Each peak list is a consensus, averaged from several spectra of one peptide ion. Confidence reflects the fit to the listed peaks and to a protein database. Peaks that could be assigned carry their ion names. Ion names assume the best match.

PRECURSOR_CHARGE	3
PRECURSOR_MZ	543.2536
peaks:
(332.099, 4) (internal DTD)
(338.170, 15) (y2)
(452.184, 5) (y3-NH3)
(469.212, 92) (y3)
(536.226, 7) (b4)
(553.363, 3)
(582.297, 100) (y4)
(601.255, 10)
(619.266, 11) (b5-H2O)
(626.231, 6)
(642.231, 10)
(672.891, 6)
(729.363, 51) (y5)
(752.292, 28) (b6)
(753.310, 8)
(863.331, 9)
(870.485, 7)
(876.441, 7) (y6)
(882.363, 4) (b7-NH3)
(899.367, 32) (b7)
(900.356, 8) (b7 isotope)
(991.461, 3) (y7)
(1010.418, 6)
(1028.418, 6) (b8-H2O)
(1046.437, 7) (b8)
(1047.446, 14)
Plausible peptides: {"EKYDTDFFIMYR": "99%"}
Explained intensity: 83%

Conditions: The material is from Zea mays. MS/MS fragmentation: CID.